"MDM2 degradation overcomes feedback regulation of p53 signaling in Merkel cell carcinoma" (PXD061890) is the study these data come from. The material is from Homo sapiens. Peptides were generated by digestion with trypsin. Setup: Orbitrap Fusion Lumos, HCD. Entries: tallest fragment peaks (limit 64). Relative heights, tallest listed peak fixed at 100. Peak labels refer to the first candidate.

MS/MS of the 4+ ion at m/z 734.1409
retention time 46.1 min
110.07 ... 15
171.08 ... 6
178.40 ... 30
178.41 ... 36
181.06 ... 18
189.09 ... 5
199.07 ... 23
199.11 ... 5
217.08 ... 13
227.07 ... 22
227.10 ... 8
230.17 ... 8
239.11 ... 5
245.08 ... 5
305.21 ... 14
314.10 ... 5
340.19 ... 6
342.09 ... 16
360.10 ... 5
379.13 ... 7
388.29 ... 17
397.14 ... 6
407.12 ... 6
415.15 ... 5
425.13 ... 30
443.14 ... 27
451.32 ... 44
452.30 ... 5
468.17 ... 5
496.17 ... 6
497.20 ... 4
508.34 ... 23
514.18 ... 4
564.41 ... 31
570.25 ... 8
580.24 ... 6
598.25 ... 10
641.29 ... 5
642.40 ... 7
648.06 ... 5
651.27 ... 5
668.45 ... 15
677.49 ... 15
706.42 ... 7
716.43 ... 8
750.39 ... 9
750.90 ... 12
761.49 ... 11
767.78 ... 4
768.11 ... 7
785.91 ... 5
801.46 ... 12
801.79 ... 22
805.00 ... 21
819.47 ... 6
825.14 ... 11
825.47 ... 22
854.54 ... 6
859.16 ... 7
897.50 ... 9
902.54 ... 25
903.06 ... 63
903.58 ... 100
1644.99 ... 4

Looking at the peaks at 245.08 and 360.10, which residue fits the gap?
The residue mass of aspartate (D) is 115.03, which matches the gap of 115.02.

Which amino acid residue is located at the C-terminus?
Lysine [K].

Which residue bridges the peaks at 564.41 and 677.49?
Spacing 113.08 -> leucine or isoleucine (L/I), residue mass 113.08.

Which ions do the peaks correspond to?
110.07 is immonium H | 199.11 is internal PE-CO | 217.08 is a2 | 227.07 is b2-H2O | 227.10 is internal PE | 239.11 is internal TH | 245.08 is b2 | 305.21 is whole tag | 340.19 is internal PEI | 342.09 is b3-H2O | 360.10 is b3 | 443.14 is b4-H2O | 451.32 is y1 | 452.30 is y5^2 | 497.20 is internal EETH | 514.18 is b5-H2O | 564.41 is y2 | 648.06 is y11^3 | 668.45 is y6^2 | 677.49 is y3 | 706.42 is internal SWK[TMTpro] | 761.49 is y7^2 | 767.78 is y14^3 | 768.11 is y14^3+i | 801.46 is y15^3 | 801.79 is y15^3+i | 805.00 is y8^2 | 825.14 is y16^3 | 825.47 is y16^3+i | 854.54 is y9^2 | 902.54 is internal PVSWK[TMTpro] | 903.06 is y10^2

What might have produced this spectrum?
EDDTATEETHPVSWK[TMTpro]PEIIK[TMTpro] (99%)

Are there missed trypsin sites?
None.

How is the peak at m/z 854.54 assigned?
m/z: 854.54 | Ion: y9^2 | Description: the last 9 residues (VSWKPEIIK), charge 2+

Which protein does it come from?
Pleiotropic regulator 1 (PLRG1, O43660), residues 491 to 510.

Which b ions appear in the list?
b2 and b3.